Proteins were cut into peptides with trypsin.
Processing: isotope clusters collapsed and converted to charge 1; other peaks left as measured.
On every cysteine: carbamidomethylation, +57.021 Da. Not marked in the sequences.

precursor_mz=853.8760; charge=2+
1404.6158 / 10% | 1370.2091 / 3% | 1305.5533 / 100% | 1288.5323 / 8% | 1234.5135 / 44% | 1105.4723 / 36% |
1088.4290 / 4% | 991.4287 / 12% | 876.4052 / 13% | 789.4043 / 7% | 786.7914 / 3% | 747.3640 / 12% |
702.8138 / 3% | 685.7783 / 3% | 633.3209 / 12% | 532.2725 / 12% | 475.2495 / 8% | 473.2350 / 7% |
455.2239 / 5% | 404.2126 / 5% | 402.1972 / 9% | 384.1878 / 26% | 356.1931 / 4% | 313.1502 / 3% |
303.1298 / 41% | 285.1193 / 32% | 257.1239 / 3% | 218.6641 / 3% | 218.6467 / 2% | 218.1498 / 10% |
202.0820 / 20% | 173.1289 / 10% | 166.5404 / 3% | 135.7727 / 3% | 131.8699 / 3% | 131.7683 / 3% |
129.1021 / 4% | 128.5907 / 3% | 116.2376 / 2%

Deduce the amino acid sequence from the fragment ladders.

Neutral mass 1705.737 Da (precursor m/z 853.8760, 2+).

y series, C-terminal end first, starting from the mass of water plus a proton (19.018):
y2 218.1498: +199.1320 = possibly A + K
y? 404.2126: +186.0628 = possibly W, or A + D, or E + G
y? 475.2495: +71.0369 = A
y? 532.2725: +57.0230 = G
y? 633.3209: +101.0484 = T
y? 747.3640: +114.0431 = N
y? 876.4052: +129.0412 = E
y? 991.4287: +115.0235 = D
y? 1105.4723: +114.0436 = N
y? 1234.5135: +129.0412 = E
y? 1305.5533: +71.0398 = A
y? 1404.6158: +99.0625 = V
Gap from the last y ion to MH+: 302.13 = an unassigned stretch

b series, read from the N-terminus, starting from a proton (1.007):
b2 202.0820: +201.0747 = possibly N + S
b3 303.1298: +101.0478 = T
b4 402.1972: +99.0674 = V
b5 473.2350: +71.0378 = A

That gives <201.0747>TVAENDENTGA<186.0628><199.1320>; these steps do not settle the rest.

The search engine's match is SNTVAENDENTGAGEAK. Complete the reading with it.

SN weighs 201.075, for the gap of 201.0747.
GE weighs 186.064, for the gap of 186.0628.
AK weighs 199.132, for the gap of 199.1320.
The peptide's calculated mass is 1705.739 Da.

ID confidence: 0.99
Peak identities: y1-18 = 129.1021, b2 = 202.0820, y2 = 218.1498, b3-18 = 285.1193, b3 = 303.1298, b4-18 = 384.1878, b4 = 402.1972, y4 = 404.2126, b5-18 = 455.2239, b5 = 473.2350, y5 = 475.2495, y6 = 532.2725, y7 = 633.3209, y14^2 = 702.8138, y8 = 747.3640, y9 = 876.4052, y10 = 991.4287, y11 = 1105.4723, y12 = 1234.5135, y13-17 = 1288.5323, y13 = 1305.5533, y14 = 1404.6158